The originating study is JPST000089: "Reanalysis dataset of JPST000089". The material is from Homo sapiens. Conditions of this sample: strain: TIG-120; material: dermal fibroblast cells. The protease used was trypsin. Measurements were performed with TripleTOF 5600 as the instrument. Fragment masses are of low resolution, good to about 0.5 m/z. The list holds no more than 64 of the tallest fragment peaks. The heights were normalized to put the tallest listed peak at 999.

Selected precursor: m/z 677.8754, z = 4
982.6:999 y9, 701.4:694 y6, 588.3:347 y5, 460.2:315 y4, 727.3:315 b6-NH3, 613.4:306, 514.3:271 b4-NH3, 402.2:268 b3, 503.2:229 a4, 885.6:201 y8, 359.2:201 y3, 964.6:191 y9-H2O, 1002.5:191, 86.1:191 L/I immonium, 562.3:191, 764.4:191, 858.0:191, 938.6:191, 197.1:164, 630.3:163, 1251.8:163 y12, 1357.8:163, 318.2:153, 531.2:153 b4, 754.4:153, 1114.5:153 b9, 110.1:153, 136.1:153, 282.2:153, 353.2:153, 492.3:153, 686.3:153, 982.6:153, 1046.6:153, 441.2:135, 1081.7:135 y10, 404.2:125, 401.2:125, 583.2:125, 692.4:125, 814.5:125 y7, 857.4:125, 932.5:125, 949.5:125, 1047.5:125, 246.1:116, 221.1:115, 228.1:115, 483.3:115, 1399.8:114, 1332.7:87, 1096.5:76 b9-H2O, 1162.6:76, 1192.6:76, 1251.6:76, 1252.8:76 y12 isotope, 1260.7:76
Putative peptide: LQC(+57.02)ENVQEIPVFGIVPAIIQTPSR, 0.99
Formula: C121H198N32O36S | Calculated monoisotopic mass: 2707.4367 Da | Error: +13.2 ppm | Bonds covered: 12 of 23 | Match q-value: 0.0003 | Protein: Disintegrin and metalloproteinase domain-containing protein 9 (ADAM9, Q13443)